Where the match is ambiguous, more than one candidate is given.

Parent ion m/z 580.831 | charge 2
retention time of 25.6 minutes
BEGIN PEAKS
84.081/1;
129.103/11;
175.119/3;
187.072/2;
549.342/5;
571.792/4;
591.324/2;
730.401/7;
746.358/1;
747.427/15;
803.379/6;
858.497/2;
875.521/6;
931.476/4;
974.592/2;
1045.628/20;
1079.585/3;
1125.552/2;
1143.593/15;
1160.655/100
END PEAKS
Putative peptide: DAVKPGVRYR
Confidence in the match: secure, 99%
Next best: none in contention
Elemental formula: C51H85N17O14; Theoretical neutral mass: 1159.6462 Da; Share of listed intensity explained: 75%; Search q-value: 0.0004; Source protein: Methionine aminopeptidase 1 (METAP1, P53582); Protein positions: 261-270; Taxon: Homo sapiens
Peaks accounted for: K-NH3 immonium 84.081 | y1 175.119 | b2 187.072 | y6-NH3 730.401 | y6 747.427 | y7-NH3 858.497 | y7 875.521 | y8 974.592 | y9 1045.628 | precursor 1160.655

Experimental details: This sample is of Homo sapiens origin. Experimental condition: extract: MHC class I immunoprecipitated peptides. Protease: none. Recorded on orbitrap.